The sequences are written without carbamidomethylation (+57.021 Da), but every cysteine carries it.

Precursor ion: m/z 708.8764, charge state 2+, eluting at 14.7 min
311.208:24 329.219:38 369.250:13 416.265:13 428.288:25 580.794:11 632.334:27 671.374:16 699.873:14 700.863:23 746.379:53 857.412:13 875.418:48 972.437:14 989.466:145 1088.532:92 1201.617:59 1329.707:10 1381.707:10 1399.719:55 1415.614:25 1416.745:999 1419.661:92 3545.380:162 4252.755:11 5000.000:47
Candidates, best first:
#1 SKLVNENSELQR, very high, 99%
Chemical formula: C58H101N19O22
Calculated mass: 1415.7369 Da
Share of listed intensity explained: 78%
Cleavages seen: 8 of 11
Precursor neutral mass: 1415.738 Da
Order not fixed by the main ion series: S8-E9, L10-R12
Peaks accounted for: prec = 1416.745 | y8 = 989.466 | y9 = 1088.532 | y10 = 1201.617 | y6 = 746.379 | y7 = 875.418 | b3 = 329.219 | y5 = 632.334 | b4 = 428.288 | b3-H2O = 311.208 | b6 = 671.374 | prec-H2O++ = 699.873 | y8-NH3 = 972.437 | y7-H2O = 857.412 | y3 = 416.265 | y11 = 1329.707

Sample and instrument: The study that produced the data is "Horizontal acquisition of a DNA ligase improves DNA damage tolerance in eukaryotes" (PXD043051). The sample was taken from Adineta vaga. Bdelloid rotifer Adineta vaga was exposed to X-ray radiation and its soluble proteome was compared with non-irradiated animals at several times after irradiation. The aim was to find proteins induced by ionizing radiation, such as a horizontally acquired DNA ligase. Sample conditions: material: whole animal soluble protein extract. Protein cleavage by trypsin. Note that the instrument was timsTOF Pro.